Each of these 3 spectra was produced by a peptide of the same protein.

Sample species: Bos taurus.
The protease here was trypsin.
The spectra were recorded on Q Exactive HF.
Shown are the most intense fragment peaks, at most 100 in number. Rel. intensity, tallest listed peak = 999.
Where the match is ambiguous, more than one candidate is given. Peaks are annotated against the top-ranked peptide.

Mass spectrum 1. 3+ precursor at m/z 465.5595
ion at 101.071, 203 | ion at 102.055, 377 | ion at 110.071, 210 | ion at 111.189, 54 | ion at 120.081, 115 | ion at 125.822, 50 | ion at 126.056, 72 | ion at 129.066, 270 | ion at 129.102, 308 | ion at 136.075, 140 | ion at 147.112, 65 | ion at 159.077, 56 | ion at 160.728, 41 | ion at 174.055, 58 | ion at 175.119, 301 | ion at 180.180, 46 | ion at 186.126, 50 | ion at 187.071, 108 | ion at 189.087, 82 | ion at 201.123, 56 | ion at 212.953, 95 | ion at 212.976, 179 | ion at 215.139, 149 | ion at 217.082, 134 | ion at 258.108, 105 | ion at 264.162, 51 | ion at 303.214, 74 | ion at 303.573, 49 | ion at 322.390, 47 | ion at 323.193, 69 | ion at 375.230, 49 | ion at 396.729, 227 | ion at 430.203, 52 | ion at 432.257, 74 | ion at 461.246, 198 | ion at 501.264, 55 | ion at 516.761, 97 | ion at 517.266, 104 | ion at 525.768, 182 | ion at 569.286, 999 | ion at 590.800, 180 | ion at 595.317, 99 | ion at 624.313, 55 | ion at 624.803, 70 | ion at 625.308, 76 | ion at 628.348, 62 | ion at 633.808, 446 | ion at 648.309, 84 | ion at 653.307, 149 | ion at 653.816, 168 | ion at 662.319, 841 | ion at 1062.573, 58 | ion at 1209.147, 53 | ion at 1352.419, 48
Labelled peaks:
101.071	a(2)+
102.055	Imm-E
120.081	Imm-F
129.066	b(2)+
159.077	internal GE-CO
175.119	y(1)+
187.071	internal GE
189.087	internal ES-CO
217.082	internal ES
258.108	b(3)+
323.193	y(5)++
396.729	y(6)++
461.246	y(7)++
516.761	y(8)-H2O++
517.266	y(8)-H2O++ iso1
525.768	y(8)++
569.286	y(9)++
624.803	y(10)-H2O++
625.308	y(10)-H2O++ iso1
628.348	y(5)-NH3+
633.808	y(10)++
653.307	y(11)-H2O++
662.319	y(11)++
Leading candidate: AGESEEFSNIRR
Chance of being right: 0.99

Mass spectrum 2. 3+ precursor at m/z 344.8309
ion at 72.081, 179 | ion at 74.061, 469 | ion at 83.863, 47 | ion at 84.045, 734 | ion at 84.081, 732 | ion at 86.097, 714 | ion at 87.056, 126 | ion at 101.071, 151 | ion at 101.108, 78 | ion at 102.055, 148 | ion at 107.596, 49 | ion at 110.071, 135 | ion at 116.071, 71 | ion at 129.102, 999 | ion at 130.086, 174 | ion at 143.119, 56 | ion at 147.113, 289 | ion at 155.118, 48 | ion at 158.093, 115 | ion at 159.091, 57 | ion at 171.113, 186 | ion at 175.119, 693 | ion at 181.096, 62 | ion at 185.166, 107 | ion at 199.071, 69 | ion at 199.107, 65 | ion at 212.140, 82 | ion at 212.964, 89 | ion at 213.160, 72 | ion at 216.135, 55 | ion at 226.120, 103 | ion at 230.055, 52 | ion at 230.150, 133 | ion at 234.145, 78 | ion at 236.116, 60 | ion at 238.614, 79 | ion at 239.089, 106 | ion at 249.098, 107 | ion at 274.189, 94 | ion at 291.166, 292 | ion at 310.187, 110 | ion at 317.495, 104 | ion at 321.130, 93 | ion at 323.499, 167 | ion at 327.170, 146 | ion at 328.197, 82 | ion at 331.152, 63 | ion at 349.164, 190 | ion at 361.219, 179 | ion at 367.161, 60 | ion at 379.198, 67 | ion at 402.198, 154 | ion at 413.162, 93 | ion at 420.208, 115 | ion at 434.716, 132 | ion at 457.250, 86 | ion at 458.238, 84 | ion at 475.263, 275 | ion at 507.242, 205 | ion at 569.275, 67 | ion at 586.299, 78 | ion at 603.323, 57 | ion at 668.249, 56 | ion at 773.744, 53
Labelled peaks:
74.061	y(1)++
84.045	Imm-E-H2O
84.081	Imm-K-NH3
86.097	Imm-L/I
101.071	Imm-Q
101.108	Imm-K
102.055	Imm-E
110.071	Imm-H
129.102	y(1)-H2O+
130.086	y(1)-NH3+
147.113	y(1)+
216.135	y(2)-H2O+
234.145	y(2)+
291.166	y(3)+
323.499	parent-CH4SO+++
349.164	b(3)-CH4SO+
379.198	y(7)++
402.198	y(4)-H2O+
413.162	b(3)+
420.208	y(4)+
434.716	y(8)-NH3++
507.242	y(5)+
Leading candidate: M[Oxidation]QHLSEGSK
Chance of being right: 0.99

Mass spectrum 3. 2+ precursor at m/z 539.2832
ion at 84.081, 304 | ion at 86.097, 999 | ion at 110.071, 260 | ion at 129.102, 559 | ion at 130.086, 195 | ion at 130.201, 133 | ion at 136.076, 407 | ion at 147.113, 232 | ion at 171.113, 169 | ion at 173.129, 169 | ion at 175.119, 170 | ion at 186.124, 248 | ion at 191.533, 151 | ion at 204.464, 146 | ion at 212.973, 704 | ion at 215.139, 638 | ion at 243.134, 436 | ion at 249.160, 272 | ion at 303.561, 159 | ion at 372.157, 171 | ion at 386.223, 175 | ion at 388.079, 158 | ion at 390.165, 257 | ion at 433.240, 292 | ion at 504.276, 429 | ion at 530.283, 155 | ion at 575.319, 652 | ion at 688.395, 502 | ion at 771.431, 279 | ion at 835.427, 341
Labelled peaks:
84.081	Imm-K-NH3
86.097	Imm-L/I
129.102	y(1)-H2O+
130.086	y(1)-NH3+
147.113	y(1)+
215.139	a(2)+
243.134	b(2)+
372.157	b(3)-H2O+
390.165	b(3)+
433.240	y(4)+
504.276	y(5)+
530.283	parent-H2O++
575.319	y(6)+
688.395	y(7)+
771.431	y(8)-CH4SO+
835.427	y(8)+
Leading candidate: LEM[Oxidation]LAASQAK
Chance of being right: 0.99

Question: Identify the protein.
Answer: Acyl-CoA-binding domain-containing protein 5 (ACBD5, P07106).

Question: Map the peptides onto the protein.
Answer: AGESEEFSNIRR (398-409), MQHLSEGSK (415-423), LEMLAASQAK (471-480).

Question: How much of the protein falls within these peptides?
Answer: They account for 31 of the protein's 533 residues (6%).